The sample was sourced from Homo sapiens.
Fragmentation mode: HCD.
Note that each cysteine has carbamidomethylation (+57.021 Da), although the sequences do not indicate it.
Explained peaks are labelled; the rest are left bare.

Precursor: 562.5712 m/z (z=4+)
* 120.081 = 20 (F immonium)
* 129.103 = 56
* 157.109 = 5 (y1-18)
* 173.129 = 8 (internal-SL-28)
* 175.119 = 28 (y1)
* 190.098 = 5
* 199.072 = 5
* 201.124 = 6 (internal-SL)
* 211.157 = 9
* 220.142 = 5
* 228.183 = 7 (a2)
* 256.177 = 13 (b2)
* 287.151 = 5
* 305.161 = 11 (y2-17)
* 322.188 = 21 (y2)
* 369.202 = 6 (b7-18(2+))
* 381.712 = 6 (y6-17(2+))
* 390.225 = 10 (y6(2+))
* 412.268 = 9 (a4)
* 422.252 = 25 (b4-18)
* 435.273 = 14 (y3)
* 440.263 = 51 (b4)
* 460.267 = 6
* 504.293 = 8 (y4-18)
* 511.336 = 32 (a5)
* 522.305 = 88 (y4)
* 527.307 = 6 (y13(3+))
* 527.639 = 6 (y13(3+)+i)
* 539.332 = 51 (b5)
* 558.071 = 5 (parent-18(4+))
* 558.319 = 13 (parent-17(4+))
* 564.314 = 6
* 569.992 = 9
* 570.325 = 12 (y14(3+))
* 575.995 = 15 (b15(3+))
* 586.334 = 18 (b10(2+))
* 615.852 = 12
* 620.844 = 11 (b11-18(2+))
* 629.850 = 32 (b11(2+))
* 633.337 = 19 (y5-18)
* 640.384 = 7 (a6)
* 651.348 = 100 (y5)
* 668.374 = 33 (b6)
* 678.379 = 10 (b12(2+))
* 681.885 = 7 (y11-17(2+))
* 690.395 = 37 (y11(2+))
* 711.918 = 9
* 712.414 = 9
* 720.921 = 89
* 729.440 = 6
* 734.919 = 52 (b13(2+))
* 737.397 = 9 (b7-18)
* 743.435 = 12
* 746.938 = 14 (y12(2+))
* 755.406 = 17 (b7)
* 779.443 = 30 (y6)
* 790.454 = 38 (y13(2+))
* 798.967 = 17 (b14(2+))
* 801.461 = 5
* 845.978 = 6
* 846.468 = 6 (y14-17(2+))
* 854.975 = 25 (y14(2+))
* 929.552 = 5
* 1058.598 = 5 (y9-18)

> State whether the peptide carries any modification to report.
No, nothing to report.

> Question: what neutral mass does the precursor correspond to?
Using (m/z − 1.00728) × 4, the mass is 2246.256 Da.

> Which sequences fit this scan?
{"RVPSVESLFRSPIKESLFR": "very strong"}